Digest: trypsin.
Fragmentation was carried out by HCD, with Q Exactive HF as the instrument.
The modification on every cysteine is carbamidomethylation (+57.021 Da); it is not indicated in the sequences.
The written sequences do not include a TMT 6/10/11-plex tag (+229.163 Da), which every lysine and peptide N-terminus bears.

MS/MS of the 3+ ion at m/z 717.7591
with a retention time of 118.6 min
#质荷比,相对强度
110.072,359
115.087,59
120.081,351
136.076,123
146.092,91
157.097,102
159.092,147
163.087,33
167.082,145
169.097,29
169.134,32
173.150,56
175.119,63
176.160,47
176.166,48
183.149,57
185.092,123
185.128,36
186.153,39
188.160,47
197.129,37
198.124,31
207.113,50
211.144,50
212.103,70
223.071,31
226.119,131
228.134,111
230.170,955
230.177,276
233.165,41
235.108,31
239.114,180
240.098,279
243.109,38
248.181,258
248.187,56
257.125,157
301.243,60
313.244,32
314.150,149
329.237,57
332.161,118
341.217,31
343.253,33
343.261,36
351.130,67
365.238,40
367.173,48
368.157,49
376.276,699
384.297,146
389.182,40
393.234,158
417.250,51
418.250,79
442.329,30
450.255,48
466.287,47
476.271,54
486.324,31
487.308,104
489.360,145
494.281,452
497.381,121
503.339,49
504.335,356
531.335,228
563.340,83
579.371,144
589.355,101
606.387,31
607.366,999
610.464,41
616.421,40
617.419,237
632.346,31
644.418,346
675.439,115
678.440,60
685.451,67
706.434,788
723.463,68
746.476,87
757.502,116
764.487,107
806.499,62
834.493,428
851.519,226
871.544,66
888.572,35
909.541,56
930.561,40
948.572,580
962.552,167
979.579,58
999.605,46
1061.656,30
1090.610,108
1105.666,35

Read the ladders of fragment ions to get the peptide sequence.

In neutral form, the 3+ precursor at m/z 717.7591 has a mass of 2150.255 Da.

y series | from C-terminus | start H2O + H+ (19.018):
y1 376.276: +357.258 = K(+229.16)
y2 504.335: +128.059 = Q
y3 617.419: +113.084 = L/I
y4 764.487: +147.068 = F
y5 851.519: +87.032 = S
y6 948.572: +97.053 = P
y7 1061.656: +113.084 = L/I
Going from the last y ion to the whole peptide (MH+): 1089.61 = a gap that this step does not resolve

With a proton (1.007) as the starting point, the b ladder from the N-terminus reads:
b1 393.234: +392.227 = Y with the terminal +229.16
b2 494.281: +101.047 = T
b3 607.366: +113.085 = L/I
b4 706.434: +99.068 = V
b5 834.493: +128.059 = Q
b6 962.552: +128.059 = Q
b7 1090.610: +128.058 = Q

It matches YTIVQQQIPSFLQK, which is 2150.251 Da by calculation. The steps do not tell L from I, so the letters chosen there are not shown by the ladders.

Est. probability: 99%
What each peak is: 376.276 y1, 504.335 y2, 617.419 y3, 764.487 y4, 851.519 y5, 948.572 y6, 1061.656 y7, 531.335 y7(2+), 393.234 b1, 494.281 b2, 607.366 b3, 706.434 b4, 834.493 b5, 962.552 b6, 1090.610 b7, 486.324 y2-H2O, 487.308 y2-NH3, 746.476 y4-H2O, 930.561 y6-H2O, 476.271 b2-H2O, 589.355 b3-H2O, 365.238 a1, 466.287 a2, 579.371 a3, 678.440 a4, 806.499 a5, 157.097 PS-CO internal, 167.082 PS-H2O internal, 183.149 IP-CO internal, 185.092 PS internal, 207.113 SF-CO internal, 211.144 IP internal, 228.134 VQ internal, 235.108 SF internal, 257.125 QQ internal, 314.150 PSF-H2O internal, 332.161 PSF internal, 341.217 IVQ internal, 120.081 imm(F), 136.076 imm(Y), 230.170 cleaved tag